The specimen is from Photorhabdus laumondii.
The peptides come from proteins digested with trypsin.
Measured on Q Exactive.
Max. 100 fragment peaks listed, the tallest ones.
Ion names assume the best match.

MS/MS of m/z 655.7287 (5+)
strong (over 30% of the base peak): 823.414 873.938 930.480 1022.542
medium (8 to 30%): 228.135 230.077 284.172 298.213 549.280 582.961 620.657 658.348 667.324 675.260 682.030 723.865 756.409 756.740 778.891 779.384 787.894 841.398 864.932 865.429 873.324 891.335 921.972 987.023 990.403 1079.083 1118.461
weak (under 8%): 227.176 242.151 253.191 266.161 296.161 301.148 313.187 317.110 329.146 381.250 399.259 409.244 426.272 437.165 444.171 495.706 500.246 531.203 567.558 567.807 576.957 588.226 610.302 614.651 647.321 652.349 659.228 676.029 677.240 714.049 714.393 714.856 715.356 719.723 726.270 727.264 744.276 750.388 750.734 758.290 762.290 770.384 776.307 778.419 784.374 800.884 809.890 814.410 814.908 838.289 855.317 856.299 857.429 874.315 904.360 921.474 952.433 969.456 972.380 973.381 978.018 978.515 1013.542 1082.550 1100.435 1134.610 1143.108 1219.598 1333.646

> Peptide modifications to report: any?
None to report.

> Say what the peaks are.
- y2 +HK, 284.172
- y4 +SE, 500.246
- y5 +F, 647.321
- y6 +H, 784.374
- y7 +G, 841.398
- y8 +Q, 969.456
- y10 +HL, 1219.598
- y10^2, 610.302
- y11 +N, 1333.646
- y11^2, 667.324
- y12^2 +I, 723.865
- y13^2 +Q, 787.894
- y14^2 +A, 823.414
- y14^3, 549.280
- y15^2 +T, 873.938
- y15^3, 582.961
- y16^2 +L, 930.480
- y16^3, 620.657
- y17^2 +L, 987.023
- y17^3, 658.348
- y18^2 +A, 1022.542
- y18^3, 682.030
- y19^2 +I, 1079.083
- y19^3, 719.723
- y20^2 +Q, 1143.108
- b3 +DVN, 329.146
- b4 +D, 444.171
- b5 +S, 531.203
- b6 +G, 588.226
- b7 +S, 675.260
- b8 +S, 762.290
- b9 +E, 891.335
- b10 +V, 990.403
- b11 +Q, 1118.461
- y2-H2O, 266.161
- y8-NH3, 952.433
- y12-H2O^2, 714.856
- y12-NH3^2, 715.356
- y13-H2O^2, 778.891
- y13-NH3^2, 779.384
- y14-H2O^2, 814.410
- y14-NH3^2, 814.908
- y15-H2O^2, 864.932
- y15-NH3^2, 865.429
- y16-H2O^2, 921.474
- y16-NH3^2, 921.972
- y17-H2O^2, 978.018
- y17-NH3^2, 978.515
- y18-H2O^2, 1013.542
- b8-H2O, 744.276
- b9-H2O, 873.324
- b9-NH3, 874.315
- b10-NH3, 973.381
- a3, 301.148
- LL internal, 227.176
- VQ internal, 228.135
- ND internal, 230.077
- QI internal, 242.151
- IAL internal, 298.213
- QIA internal, 313.187
- NDS internal, 317.110
- ALLT internal, 399.259
- QIAL internal, 426.272

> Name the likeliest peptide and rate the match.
{"DVNDSGSSEVQIALLTAQINHLQGHFSEHK": "high, 99%"}

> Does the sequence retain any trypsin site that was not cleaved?
Missed cleavages: none.